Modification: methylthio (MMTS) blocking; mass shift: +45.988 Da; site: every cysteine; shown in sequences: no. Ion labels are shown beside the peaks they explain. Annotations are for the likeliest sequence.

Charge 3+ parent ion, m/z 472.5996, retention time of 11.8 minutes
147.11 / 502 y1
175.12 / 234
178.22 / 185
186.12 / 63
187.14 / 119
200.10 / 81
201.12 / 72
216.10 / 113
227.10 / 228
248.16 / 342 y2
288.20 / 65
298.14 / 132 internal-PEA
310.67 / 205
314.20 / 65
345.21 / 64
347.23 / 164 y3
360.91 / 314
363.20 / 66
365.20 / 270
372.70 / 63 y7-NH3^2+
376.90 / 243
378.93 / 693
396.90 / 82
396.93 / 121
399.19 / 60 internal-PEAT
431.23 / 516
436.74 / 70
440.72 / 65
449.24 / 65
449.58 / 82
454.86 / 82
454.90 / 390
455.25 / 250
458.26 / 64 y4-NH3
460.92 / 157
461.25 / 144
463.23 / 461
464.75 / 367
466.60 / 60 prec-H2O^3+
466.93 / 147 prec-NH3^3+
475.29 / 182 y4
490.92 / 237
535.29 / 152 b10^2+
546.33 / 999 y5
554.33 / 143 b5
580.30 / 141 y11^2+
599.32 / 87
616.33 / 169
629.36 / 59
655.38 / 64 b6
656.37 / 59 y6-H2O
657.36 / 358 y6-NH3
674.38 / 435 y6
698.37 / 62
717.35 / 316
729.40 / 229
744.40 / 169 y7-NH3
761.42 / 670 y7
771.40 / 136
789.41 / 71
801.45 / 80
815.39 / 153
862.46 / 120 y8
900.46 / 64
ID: KKPEATSQAQVTK (99%)
Modifications: none; Molecular formula: C60H106N18O21; Theoretical neutral mass: 1414.7780 Da; Explained intensity: 40%; Taxon: Mus musculus; Residues the ladder does not order: P3-A5
Looks chimeric with: AAGKGDVPTK, charge 2, m/z 472.26; its peaks: b3 200.10, y3 345.21, b7 599.32, y6 616.33, y8 801.45

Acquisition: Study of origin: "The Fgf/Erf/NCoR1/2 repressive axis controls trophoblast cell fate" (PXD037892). Sample organism: Mus musculus. The study asks how Fgf/Erk signalling inhibition in mouse trophoblast stem cells turns the repressor Erf into a partner of the NCoR1/2 co-repressor complex to drive differentiation. Flag-tagged Erf or Tbl1x was pulled down from nuclear extracts of PD0325901-treated cells and interactors were identified by mass spectrometry. These two runs are Tbl1x-3xFlag pull-downs after PD treatment. Sample conditions: strain: TSGFP trophoblast stem cell line; material: trophoblast stem cells; genotype: Tbl1x-3xFlag overexpression; treatment: PD0325901; dose: 3 µM; extract: anti-FLAG co-immunoprecipitation of nuclear extract, on-bead digest; method: Orbitrap Fusion Lumos. The digestion used trypsin. The data were collected using HCD fragmentation.